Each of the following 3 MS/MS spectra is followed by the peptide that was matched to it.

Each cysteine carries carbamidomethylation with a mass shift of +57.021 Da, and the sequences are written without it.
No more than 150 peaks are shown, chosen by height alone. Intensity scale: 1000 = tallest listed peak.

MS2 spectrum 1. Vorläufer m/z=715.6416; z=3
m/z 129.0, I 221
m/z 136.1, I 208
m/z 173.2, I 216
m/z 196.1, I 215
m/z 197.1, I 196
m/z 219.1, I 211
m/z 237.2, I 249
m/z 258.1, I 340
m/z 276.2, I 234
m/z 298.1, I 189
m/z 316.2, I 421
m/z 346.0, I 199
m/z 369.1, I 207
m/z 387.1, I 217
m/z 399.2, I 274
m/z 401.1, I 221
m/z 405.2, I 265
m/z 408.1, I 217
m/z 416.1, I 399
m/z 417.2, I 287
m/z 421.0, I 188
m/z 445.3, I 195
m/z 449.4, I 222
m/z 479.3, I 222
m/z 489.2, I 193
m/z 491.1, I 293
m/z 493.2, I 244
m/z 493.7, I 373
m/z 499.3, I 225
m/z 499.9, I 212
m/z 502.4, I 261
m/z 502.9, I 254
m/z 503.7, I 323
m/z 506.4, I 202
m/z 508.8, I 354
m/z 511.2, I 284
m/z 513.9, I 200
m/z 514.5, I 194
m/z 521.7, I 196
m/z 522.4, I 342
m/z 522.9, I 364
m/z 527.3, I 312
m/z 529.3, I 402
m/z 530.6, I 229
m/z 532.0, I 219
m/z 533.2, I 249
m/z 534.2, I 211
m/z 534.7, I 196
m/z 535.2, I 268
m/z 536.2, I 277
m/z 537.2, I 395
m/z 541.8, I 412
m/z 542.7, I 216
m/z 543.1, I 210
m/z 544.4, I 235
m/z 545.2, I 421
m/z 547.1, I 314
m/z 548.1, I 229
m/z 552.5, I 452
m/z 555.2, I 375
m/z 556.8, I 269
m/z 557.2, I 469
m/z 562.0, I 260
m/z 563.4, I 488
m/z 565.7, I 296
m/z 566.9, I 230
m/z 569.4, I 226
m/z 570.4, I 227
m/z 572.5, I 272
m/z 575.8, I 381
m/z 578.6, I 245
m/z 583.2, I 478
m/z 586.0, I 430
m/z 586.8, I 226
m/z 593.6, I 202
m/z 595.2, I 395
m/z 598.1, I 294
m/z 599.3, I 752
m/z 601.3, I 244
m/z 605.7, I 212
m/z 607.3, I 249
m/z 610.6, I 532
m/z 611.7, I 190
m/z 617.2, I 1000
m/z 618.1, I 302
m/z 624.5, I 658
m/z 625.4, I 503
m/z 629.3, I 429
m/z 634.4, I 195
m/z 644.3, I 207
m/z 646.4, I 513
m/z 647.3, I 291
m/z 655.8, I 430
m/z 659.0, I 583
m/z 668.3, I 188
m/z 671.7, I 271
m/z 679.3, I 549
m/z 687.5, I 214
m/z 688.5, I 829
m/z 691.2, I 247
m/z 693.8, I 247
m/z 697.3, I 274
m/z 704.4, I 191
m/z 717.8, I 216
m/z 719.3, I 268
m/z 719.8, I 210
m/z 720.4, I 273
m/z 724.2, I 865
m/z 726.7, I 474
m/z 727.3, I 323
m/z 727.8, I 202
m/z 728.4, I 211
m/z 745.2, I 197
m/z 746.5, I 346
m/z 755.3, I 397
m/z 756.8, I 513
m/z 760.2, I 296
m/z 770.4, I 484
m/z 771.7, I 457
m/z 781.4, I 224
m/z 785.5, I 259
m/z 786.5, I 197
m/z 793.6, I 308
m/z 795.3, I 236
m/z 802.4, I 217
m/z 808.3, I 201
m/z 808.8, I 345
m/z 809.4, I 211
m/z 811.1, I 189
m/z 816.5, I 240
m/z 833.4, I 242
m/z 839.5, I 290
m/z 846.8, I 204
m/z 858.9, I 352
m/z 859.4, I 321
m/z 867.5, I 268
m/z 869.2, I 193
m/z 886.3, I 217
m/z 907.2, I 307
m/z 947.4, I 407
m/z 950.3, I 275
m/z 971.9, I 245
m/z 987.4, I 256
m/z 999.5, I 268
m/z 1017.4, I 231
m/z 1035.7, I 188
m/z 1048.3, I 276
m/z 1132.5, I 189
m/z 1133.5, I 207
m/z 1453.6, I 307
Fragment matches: 276.2 [y2 +EK]; 405.2 [y3 +E]; 617.2 [y5 +PD]; 745.2 [y6 +K]; 947.4 [y8 +DS]; 1132.5 [y10 +GQ]; 726.7 [y12^2 +CC]; 808.8 [y13^2 +Y]; 858.9 [y14^2 +T]; 316.2 [b3 +ISD]; 129.0 [y1-H2O]; 387.1 [y3-H2O]; 298.1 [b3-H2O]; 173.2 [a2]; 136.1 [imm Y]; 618.1 [y5 iso1]
Best candidate: ISDLTYCCGQDSKPDEEK (prob. 99%)
Calculated mass: 2143.9038 Da
Protein match: Lipase, class 3 (Tery_1685, Q114W8)
Residues: 29-46
Residues the ladder does not order: I1-D3, G9-Q10, D11-S12, P14-D15, E17-K18

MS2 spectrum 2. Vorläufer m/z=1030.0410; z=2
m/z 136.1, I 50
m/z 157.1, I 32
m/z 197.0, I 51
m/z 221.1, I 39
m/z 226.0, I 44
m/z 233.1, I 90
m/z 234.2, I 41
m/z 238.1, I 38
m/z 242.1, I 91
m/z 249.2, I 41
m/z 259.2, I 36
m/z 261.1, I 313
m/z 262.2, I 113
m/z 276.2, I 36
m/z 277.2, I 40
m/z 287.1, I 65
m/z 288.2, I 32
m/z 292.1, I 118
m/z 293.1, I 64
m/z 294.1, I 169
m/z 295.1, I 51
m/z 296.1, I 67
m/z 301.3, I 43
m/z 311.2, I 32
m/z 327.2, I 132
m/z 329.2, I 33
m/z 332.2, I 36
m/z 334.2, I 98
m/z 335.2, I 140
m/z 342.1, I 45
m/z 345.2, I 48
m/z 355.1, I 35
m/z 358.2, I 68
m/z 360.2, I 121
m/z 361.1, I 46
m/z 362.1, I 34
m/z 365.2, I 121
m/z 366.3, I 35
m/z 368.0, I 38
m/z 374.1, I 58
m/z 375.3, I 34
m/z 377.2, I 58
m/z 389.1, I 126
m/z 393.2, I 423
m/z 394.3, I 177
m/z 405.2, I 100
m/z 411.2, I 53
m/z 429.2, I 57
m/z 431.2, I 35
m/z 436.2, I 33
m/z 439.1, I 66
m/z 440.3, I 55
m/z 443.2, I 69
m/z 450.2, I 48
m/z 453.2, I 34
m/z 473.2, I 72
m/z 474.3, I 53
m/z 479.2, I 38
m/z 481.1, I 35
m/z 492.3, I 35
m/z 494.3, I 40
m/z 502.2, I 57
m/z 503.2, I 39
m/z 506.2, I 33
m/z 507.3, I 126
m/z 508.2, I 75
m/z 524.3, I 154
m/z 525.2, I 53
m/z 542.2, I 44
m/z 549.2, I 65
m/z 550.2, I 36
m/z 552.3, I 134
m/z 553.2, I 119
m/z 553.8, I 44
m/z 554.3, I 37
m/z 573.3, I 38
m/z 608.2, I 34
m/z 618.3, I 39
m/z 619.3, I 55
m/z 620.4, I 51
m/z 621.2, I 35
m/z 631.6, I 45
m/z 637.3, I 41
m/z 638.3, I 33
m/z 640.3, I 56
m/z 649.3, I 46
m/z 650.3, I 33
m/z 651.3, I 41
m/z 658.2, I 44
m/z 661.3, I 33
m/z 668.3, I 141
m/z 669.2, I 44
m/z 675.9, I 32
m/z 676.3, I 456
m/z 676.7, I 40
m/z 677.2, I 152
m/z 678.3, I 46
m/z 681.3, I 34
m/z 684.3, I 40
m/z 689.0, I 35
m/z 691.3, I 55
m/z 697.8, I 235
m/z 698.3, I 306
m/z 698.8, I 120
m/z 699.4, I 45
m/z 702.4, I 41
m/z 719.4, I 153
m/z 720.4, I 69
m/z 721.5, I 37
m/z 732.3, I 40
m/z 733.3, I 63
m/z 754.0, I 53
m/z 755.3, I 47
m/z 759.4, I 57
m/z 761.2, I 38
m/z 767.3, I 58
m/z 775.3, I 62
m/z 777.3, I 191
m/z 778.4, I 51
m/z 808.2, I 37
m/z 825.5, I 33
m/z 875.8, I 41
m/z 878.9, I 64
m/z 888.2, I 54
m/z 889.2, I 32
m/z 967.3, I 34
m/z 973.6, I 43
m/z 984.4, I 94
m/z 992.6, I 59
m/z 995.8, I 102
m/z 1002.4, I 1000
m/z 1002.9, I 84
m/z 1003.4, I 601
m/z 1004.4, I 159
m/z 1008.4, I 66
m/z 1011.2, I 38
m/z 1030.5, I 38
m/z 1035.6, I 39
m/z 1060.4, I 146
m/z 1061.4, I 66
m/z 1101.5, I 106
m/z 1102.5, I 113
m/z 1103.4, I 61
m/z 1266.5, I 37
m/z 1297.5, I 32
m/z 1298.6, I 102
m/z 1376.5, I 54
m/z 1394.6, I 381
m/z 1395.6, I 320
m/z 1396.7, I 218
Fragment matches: 335.2 [y3 +STK]; 450.2 [y4 +D]; 676.3 [y6 +PE]; 777.3 [y7 +T]; 1002.4 [y9 +PQ]; 1101.5 [y10 +V]; 1297.5 [y12 +PV]; 1394.6 [y13 +P]; 698.3 [y13^2]; 261.1 [b2 +IF]; 374.1 [b3 +L]; 984.4 [y9-H2O]; 233.1 [a2]; 637.3 [a6]; 136.1 [imm Y]; 778.4 [y7 iso1]; 1395.6 [y13 iso1]
Best candidate: IFLYGAPPVVPQTPEDSTK (prob. 99%)
Calculated mass: 2058.0674 Da
Protein match: Polysaccharide pyruvyl transferase domain-containing protein (Tery_3237, Q10ZH2)
Residues: 4-22
Residues the ladder does not order: I1-F2, Y4-A6, P8-V9, P11-Q12, P14-E15, S17-K19

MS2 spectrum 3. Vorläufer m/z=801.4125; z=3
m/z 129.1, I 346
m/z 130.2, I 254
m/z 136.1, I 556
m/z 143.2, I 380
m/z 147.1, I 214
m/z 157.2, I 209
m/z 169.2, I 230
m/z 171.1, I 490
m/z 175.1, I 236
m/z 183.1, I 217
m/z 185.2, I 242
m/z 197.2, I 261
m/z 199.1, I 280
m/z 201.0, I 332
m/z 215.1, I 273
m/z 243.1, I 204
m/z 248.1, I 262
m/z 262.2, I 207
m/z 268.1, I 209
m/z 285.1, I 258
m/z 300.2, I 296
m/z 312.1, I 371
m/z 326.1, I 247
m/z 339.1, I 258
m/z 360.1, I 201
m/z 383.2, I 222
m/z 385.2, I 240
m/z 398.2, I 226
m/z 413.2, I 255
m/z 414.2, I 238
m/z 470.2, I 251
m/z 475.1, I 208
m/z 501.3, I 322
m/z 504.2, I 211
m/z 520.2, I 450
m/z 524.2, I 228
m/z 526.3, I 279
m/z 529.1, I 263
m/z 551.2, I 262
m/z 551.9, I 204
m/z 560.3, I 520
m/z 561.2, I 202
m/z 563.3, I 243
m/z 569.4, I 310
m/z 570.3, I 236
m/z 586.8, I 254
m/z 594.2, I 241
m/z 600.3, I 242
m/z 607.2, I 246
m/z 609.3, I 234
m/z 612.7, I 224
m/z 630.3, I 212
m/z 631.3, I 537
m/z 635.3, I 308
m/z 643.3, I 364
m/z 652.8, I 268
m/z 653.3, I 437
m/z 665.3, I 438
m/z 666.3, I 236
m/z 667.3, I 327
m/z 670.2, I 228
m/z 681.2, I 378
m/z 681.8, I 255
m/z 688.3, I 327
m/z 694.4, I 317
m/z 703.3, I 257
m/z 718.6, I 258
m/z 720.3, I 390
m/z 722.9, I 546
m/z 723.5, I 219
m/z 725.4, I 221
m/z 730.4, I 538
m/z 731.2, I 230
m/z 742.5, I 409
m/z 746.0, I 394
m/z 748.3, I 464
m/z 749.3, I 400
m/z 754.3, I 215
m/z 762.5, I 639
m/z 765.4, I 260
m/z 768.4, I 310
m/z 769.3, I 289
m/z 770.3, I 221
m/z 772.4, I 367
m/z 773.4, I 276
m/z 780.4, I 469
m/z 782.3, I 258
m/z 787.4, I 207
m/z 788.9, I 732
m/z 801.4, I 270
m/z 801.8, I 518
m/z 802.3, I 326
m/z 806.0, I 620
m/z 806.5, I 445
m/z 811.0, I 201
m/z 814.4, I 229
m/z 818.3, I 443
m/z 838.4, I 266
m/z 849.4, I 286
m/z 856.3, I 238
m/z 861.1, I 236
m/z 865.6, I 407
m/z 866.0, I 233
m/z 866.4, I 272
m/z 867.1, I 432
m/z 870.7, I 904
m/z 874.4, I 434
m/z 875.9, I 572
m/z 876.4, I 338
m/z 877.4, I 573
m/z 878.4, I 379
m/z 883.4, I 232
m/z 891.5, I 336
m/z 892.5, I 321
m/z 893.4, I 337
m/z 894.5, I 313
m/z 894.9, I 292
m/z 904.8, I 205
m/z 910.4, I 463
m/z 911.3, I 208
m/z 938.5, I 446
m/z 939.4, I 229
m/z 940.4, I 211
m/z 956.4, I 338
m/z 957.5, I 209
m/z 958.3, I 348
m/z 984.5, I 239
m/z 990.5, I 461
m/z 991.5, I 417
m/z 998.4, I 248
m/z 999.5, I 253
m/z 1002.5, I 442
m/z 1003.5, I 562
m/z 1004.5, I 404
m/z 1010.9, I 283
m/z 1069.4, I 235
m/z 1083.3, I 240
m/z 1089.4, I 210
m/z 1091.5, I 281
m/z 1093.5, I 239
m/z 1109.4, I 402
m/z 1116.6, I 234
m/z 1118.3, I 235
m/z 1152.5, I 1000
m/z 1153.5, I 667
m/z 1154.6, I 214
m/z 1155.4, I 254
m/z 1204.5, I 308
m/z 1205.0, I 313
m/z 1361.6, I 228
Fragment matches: 147.1 [y1 +K]; 248.1 [y2 +T]; 520.2 [y5 +SNA]; 635.3 [y6 +D]; 748.3 [y7 +I]; 877.4 [y8 +E]; 990.5 [y9 +L]; 1089.4 [y10 +V]; 1204.5 [y11 +D]; 652.8 [y12^2 +V]; 765.4 [y14^2 +KP]; 867.1 [y16^2 +M(+15.99)G]; 1116.6 [y20^2]; 171.1 [b2 +LG]; 670.2 [b6]; 874.4 [b8 +M(+15.99)G]; 600.3 [b11^2 +KPV]; 129.1 [y1-H2O]; 856.3 [b8-H2O]; 984.5 [b9-H2O]; 143.2 [a2]; 1002.5 [y18^2 or b9]; 878.4 [y8 iso1]
Best candidate: LGLDRDM(+15.99)GKPVDVLEIDSNATK (prob. 99%)
Calculated mass: 2401.2159 Da
Protein match: Phosphoribulokinase/uridine kinase (Tery_1845, Q114H3)
Residues: 226-247
Residues the ladder does not order: L1-G2, L3-D6, M7-G8, K9-P10, S18-A20

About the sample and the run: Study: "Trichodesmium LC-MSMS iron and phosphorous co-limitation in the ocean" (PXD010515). In terms of species, the sample is from Trichodesmium erythraeum IMS101. Trichodesmium erythraeum IMS101 was grown under replete, iron-limited, phosphorus-limited and Fe/P co-limited conditions. Cell lines had been selected under 380 or 750 ppm CO2 for about 7 years. The study compares label-free proteomes across nutrient and CO2 treatments with three biological replicates each. Recorded for this sample: strain: IMS101. Protein cleavage by trypsin. Instrument | Orbitrap Fusion. Fragment tolerance: 0.5 m/z.